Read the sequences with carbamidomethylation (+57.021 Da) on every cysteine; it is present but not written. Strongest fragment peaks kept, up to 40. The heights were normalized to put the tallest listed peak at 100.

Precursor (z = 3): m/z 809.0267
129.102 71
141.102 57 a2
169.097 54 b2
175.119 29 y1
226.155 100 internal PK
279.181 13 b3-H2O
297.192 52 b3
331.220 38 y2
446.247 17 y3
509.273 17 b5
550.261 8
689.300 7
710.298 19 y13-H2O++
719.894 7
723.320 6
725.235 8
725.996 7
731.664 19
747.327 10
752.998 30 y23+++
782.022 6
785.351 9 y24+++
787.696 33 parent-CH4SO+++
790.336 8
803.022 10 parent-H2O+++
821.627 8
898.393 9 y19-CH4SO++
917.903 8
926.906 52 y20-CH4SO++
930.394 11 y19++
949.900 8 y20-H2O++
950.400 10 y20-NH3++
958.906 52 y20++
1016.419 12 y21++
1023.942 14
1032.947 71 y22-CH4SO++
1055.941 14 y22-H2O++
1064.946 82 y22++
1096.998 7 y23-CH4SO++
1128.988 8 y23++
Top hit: APKPDGPGGGPGGSHM(ox)GGNYGDDRR (highly likely)
Modifications: oxidation on M16
Precursor mass error: -1.7 ppm
Bonds covered: 9 of 24
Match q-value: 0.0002
Measured neutral mass: 2424.058 Da

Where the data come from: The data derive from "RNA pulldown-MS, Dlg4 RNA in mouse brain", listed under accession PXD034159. Source species: Mus musculus. Sample details: material: brain lysate; extract: RNA pulldown eluate (biotin elution). The sample was digested using trypsin. The mass spectrometer was Q Exactive HF.